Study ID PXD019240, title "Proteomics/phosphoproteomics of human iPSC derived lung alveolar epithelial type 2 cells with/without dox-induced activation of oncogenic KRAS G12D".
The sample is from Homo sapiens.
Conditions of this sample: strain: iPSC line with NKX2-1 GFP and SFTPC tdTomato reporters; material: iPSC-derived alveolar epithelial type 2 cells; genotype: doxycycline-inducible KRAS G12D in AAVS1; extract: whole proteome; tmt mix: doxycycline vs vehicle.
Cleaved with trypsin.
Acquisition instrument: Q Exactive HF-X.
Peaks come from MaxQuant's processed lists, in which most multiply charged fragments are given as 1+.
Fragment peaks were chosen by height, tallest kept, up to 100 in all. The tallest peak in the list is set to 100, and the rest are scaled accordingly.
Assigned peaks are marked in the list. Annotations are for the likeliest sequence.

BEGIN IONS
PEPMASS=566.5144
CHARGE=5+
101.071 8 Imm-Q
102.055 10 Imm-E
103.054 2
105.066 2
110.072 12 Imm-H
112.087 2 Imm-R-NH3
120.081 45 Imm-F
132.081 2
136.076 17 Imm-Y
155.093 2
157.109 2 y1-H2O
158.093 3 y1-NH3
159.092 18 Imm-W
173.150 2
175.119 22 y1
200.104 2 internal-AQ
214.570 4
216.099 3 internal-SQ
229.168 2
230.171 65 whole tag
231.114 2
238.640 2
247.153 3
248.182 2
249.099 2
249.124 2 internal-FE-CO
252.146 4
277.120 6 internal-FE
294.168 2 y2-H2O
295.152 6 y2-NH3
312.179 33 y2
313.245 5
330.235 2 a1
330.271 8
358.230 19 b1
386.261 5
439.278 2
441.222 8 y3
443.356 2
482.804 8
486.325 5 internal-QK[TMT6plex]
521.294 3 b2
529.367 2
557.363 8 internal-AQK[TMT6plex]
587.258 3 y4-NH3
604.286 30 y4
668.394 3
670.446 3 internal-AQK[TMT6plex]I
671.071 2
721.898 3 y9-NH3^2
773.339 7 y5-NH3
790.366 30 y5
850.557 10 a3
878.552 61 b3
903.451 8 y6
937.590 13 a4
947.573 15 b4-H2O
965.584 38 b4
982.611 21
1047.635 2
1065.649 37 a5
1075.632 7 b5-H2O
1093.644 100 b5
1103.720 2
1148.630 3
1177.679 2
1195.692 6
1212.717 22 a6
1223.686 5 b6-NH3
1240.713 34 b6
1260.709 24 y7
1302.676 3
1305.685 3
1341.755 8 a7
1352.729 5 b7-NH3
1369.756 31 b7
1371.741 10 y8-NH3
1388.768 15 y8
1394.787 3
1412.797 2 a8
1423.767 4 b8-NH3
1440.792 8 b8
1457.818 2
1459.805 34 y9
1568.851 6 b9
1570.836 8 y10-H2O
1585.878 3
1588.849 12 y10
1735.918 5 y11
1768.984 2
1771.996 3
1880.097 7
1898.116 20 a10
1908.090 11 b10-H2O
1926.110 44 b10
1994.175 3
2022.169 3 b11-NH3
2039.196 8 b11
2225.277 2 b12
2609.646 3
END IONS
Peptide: [TMT6plex]-QYK[TMT6plex]SQFEAQK[TMT6plex]IWYEHR
Reliability: firm
Modified residues: a TMT 6/10/11-plex tag on the N-terminus, a TMT 6/10/11-plex tag on K3 and a TMT 6/10/11-plex tag on K10
Chemical formula: C123[13C]12H201N30[15N]3O33
Cleavages seen: 15 of 15
Order taken from the database: none